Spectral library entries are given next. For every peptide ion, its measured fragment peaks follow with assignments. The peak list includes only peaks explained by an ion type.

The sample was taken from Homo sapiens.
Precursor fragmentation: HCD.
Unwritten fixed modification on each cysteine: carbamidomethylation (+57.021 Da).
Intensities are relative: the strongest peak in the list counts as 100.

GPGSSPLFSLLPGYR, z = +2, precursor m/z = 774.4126
m=120.081;h=11 (immonium F),m=127.087;h=12 (a2),m=136.076;h=2 (immonium Y),m=155.082;h=14 (b2),m=175.119;h=7 (y1)
m=183.149;h=7 (int. PL-CO),m=211.144;h=9 (int. PL),m=212.103;h=14 (b3),m=224.103;h=15 (int. PGS-H2O),m=242.113;h=8 (int. PGS)
m=271.140;h=4 (a4),m=281.124;h=12 (b4-H2O),m=298.176;h=2 (int. SPL),m=299.137;h=10 (b4),m=329.146;h=2 (int. PGSS)
m=358.213;h=2 (int. PLF),m=368.156;h=20 (b5-H2O),m=386.168;h=14 (b5),m=395.202;h=3 (y3),m=475.230;h=8 (y4-NH3)
m=492.257;h=59 (y4),m=581.834;h=6 (y10^2),m=605.341;h=15 (y5),m=625.352;h=4 (y11^2),m=671.414;h=2 (int. PLFSLL)
m=718.423;h=11 (y6),m=745.902;h=5 (y14^2),m=765.413;h=5 (precursor-H2O^2),m=805.455;h=38 (y7),m=952.525;h=41 (y8)
m=1038.565;h=2 (b11-H2O),m=1065.602;h=13 (y9),m=1162.661;h=100 (y10),m=1249.698;h=25 (y11),m=1336.731;h=5 (y12)
m=1337.730;h=5 (y12 iso1),m=1393.757;h=13 (y13)
ID confidence: 99%

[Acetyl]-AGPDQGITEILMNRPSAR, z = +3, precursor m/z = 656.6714
m=114.055;h=2 (b1),m=127.087;h=12 (int. GP-CO),m=155.081;h=8 (int. GP),m=175.119;h=5 (y1),m=213.087;h=12 (int. PD)
m=231.096;h=2 (int. TE),m=244.092;h=2 (int. DQ),m=270.108;h=25 (int. GPD),m=341.146;h=10 (int. PDQ),m=398.166;h=16 (int. GPDQ)
m=416.214;h=2 (y7^2),m=430.240;h=7 (y4),m=472.757;h=5 (y8^2),m=529.301;h=11 (y9^2),m=568.234;h=5 (b6)
m=593.823;h=14 (y10^2),m=599.979;h=25 (y16^3),m=600.315;h=32 (y16^3 iso1),m=618.987;h=15 (y17^3),m=619.321;h=19 (y17^3 iso1)
m=644.345;h=56 (y11^2),m=650.666;h=12 (precursor-H2O^3),m=651.000;h=19 (precursor-H2O^3 iso1),m=683.362;h=2 (y6-NH3),m=700.885;h=20 (y12^2)
m=729.397;h=100 (y13^2),m=784.915;h=22 (y14-NH3^2),m=793.425;h=33 (y14^2),m=814.398;h=2 (y7-NH3),m=850.941;h=30 (y15^2)
m=899.462;h=9 (y16^2),m=927.472;h=3 (y8-NH3),m=927.977;h=4 (y17^2),m=928.478;h=9 (y17^2 iso1)
ID confidence: 99%

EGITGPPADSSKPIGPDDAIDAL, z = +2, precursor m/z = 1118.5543
m=187.071;h=31 (b2),m=272.160;h=22 (a3),m=300.156;h=26 (b3),m=381.176;h=47 (int. PPAD),m=383.192;h=33 (b4-H2O)
m=385.133;h=14 (int. GPDD),m=430.230;h=18 (a5),m=440.212;h=25 (b5-H2O),m=458.226;h=23 (b5),m=723.363;h=17 (b8)
m=810.398;h=18 (b17^2),m=829.392;h=14 (y8),m=838.391;h=22 (b9),m=841.408;h=23 (y17^2),m=868.411;h=18 (y9-H2O)
m=886.413;h=40 (y9),m=889.941;h=75 (y18^2),m=890.446;h=100 (y18^2 iso1),m=894.420;h=32 (b19-H2O^2),m=903.433;h=18 (b19^2)
m=918.462;h=16 (y19^2),m=1096.552;h=68 (y11),m=1109.529;h=15 (precursor-H2O^2),m=1140.551;h=16 (b12),m=1332.676;h=15 (b14-H2O)
m=1350.699;h=28 (b14),m=1398.708;h=25 (y14),m=1681.832;h=30 (y17),m=1778.889;h=27 (y18),m=1779.881;h=33 (y18 iso1)
m=1835.887;h=16 (y19)
ID confidence: 99%

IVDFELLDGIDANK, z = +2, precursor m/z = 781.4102
m=120.081;h=18 (immonium F),m=129.102;h=15 (y1-H2O),m=130.087;h=4 (y1-NH3),m=147.113;h=9 (y1),m=185.165;h=100 (a2)
m=199.181;h=4 (int. LL-CO),m=213.160;h=44 (b2),m=215.139;h=10 (int. EL-CO),m=227.175;h=7 (int. LL),m=229.118;h=4 (int. LD)
m=235.107;h=25 (int. DF-CO),m=243.133;h=8 (int. EL),m=244.130;h=7 (y2-NH3),m=261.156;h=23 (y2),m=263.102;h=18 (int. DF)
m=277.119;h=14 (int. FE),m=286.139;h=7 (int. LDG),m=300.155;h=4 (int. IDA),m=328.186;h=62 (b3),m=332.192;h=21 (y3)
m=357.176;h=4 (int. GIDA),m=362.171;h=8 (int. VDF),m=390.202;h=10 (int. FEL),m=392.145;h=37 (int. DFE),m=447.214;h=31 (y4)
m=475.252;h=3 (b4),m=491.215;h=11 (int. VDFE),m=505.230;h=32 (int. DFEL),m=560.301;h=10 (y5),m=576.301;h=8 (a5)
m=586.290;h=3 (b5-H2O),m=604.297;h=19 (b5),m=617.325;h=56 (y6),m=717.379;h=10 (b6),m=732.351;h=62 (y7)
m=845.436;h=60 (y8),m=958.519;h=55 (y9),m=1069.552;h=4 (y10-H2O),m=1087.560;h=27 (y10),m=1332.628;h=4 (y12-NH3)
m=1349.659;h=66 (y12)
ID confidence: 99%

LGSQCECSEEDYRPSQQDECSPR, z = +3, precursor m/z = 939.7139
m=216.098;h=13 (int. SQ),m=240.134;h=4 (b3-H2O),m=245.076;h=6 (int. ED),m=255.145;h=4 (y2-NH3),m=258.144;h=5 (b3)
m=359.202;h=16 (y3),m=368.192;h=6 (b4-H2O),m=386.203;h=12 (b4),m=450.112;h=4 (int. CEC),m=519.231;h=5 (y4)
m=648.273;h=25 (y5),m=680.306;h=20 (y11^2),m=761.837;h=100 (y12^2),m=819.356;h=18 (y13^2),m=883.859;h=21 (y14^2)
m=933.708;h=10 (precursor-H2O^3),m=948.390;h=10 (y15^2),m=991.908;h=46 (y16^2),m=1071.920;h=51 (y17^2),m=1127.450;h=13 (y18-H2O^2)
m=1136.443;h=44 (y18^2),m=1203.497;h=17 (y10),m=1216.470;h=64 (y19^2),m=1271.979;h=9 (y20-NH3^2),m=1273.486;h=11 (b21^2)
m=1295.461;h=5 (b11),m=1352.528;h=11 (y22^2)
ID confidence: 99%

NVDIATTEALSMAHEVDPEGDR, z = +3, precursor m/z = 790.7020
m=175.119;h=15 (y1),m=186.124;h=68 (a2),m=197.092;h=8 (b2-NH3),m=201.123;h=8 (int. LS),m=214.118;h=47 (b2)
m=229.118;h=6 (int. DI),m=312.119;h=6 (b3-NH3),m=329.145;h=42 (b3),m=347.167;h=9 (y3),m=442.228;h=6 (b4)
m=573.262;h=100 (y5),m=671.791;h=5 (y12^2),m=688.287;h=9 (y6),m=763.849;h=5 (y14^2),m=787.357;h=9 (y7)
m=828.376;h=5 (y15^2),m=878.891;h=7 (y16^2),m=879.393;h=10 (y16^2 iso1),m=916.401;h=11 (y8),m=929.419;h=18 (y17^2)
m=964.935;h=28 (y18^2),m=1053.460;h=19 (y9),m=1078.992;h=32 (y20^2),m=1124.499;h=16 (y10),m=1255.532;h=8 (y11)
m=1342.570;h=19 (y12),m=1455.666;h=7 (y13)
ID confidence: 99%